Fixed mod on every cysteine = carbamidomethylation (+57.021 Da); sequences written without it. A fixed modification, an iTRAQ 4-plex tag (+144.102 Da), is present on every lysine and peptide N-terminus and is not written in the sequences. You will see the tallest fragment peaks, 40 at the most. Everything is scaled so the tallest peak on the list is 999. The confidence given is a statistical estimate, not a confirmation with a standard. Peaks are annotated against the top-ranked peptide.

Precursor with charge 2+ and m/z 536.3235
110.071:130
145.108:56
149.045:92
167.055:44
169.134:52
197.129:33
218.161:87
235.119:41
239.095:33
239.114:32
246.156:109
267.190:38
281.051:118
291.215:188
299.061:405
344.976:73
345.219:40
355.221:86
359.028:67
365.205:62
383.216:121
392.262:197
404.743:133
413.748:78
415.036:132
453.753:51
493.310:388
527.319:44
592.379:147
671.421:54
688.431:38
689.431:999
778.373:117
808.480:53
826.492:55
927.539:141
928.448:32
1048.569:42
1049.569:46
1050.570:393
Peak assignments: 291.215 y1 +K | 392.262 y2 +T | 493.310 y3 +T | 592.379 y4 +V | 689.431 y5 +P | 345.219 y5++ | 826.492 y6 +H | 413.748 y6++ | 246.156 b1 +T | 383.216 b2 +H | 671.421 y5-H2O | 808.480 y6-H2O | 404.743 y6-H2O++ | 365.205 b2-H2O | 218.161 a1 | 355.221 a2 | 527.319 p-H2O++ | 169.134 PV-CO internal | 197.129 PV internal | 235.119 HP internal | 110.071 imm. H | 145.108 whole tag
Sequences that fit:
1. THPVTTK, probability 0.99
Chemical formula: C42[13C]6H82N12[15N]2O13 | Calculated monoisotopic mass: 1070.6328 Da | Precursor mass error: -0.3 ppm | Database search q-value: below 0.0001 | Protein's organism: Mus musculus | Measured neutral mass: 1070.632 Da | Stretches of unproven order: none

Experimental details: The sample material stems from Mus musculus. Experimental condition: material: sperm; itraq mix: Cmtm4 knockout and wild type. Enzymatic digestion was performed using trypsin. Which instrument? Q Exactive.